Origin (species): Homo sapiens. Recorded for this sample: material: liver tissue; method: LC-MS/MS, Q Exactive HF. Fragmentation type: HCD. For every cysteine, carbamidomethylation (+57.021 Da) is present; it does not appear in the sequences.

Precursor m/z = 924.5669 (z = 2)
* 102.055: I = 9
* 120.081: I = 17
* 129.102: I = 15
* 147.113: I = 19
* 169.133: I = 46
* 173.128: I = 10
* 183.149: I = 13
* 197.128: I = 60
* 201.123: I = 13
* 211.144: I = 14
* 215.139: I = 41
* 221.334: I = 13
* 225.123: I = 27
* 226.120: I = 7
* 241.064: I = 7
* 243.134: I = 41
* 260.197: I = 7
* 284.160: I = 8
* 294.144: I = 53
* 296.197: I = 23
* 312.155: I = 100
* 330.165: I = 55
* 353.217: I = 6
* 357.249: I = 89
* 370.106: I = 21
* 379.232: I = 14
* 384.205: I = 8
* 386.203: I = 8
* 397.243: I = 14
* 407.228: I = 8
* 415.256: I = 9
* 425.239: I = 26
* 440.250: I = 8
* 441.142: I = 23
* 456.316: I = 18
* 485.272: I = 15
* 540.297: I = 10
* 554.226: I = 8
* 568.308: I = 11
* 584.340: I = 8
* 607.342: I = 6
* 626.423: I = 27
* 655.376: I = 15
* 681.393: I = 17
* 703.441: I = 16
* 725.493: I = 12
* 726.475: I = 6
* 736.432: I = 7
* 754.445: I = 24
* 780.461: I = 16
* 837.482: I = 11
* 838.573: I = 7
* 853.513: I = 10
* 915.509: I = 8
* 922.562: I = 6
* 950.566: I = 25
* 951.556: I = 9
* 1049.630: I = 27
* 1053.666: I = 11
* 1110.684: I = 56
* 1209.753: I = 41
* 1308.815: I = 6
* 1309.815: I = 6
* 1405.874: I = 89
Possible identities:
1) ELSLPVVGSQLVGLVPLK [confident, 99%]
Modifications: none; Formula: C86H150N20O24; Mass error: +3.3 ppm; Intensity explained: 70%; Protein match: Formimidoyltransferase-cyclodeaminase (FTCD, O95954); Taxon: Homo sapiens; Precursor neutral mass: 1847.119 Da; Order taken from the database: E1-L2, S9-Q10, G13-L14
Fragment annotation: 312.155 is b3-18; 357.249 is y3; 1405.874 is y14; 197.128 is int(PV); 1110.684 is y11; 330.165 is b3; 169.133 is int(PV-28); 215.139 is a2; 243.134 is b2; 1209.753 is y12; 626.423 is y6; 225.123 is b2-18; 425.239 is b4-18; 296.197 is int(PVV); 147.113 is y1; 456.316 is y4; 703.441 is y14^2; 129.102 is y1-18; 211.144 is int(LP); 397.243 is int(SLPV); 183.149 is int(LP-28); 201.123 is int(LS); 725.493 is y7; 568.308 is int(PVVGSQ); 1053.666 is y10; 540.297 is b5; 173.128 is int(LS-28); 102.055 is a1; 386.203 is int(GSQL); 440.250 is int(PVVGS); 260.197 is y2; 838.573 is y8; 1309.815 is y13 isotope; 1308.815 is y13; 353.217 is int(PVVG)